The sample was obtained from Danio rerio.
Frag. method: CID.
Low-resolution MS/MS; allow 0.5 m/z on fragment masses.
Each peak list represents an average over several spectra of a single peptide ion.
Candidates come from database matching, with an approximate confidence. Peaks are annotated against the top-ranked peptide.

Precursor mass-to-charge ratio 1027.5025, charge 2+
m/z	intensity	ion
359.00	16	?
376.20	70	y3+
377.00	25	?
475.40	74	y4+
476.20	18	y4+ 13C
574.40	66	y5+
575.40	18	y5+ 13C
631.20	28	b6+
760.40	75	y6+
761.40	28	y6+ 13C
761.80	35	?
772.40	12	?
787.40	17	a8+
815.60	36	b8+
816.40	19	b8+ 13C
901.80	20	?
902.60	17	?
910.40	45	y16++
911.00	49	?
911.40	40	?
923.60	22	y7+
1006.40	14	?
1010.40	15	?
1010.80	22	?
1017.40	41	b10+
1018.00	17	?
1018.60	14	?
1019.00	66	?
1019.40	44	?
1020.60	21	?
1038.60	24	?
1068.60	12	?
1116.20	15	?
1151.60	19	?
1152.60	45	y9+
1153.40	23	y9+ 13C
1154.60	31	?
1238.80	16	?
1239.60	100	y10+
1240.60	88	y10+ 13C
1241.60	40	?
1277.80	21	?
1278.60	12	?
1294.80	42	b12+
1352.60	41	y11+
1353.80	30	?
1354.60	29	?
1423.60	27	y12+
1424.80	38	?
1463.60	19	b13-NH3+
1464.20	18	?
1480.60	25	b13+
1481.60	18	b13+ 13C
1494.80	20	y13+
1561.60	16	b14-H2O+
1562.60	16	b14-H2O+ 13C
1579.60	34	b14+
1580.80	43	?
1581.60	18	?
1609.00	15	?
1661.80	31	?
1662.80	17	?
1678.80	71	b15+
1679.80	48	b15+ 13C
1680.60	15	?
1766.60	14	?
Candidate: AYPDLAALSDNYWVVSNR
Estimated confidence: 0.99
PTMs: none
Elemental formula: C93H136N24O29
Share of listed intensity explained: 57%
Cleavages seen: 12 of 17
Order taken from the database: A1-Y2, P3-L5, S16-R18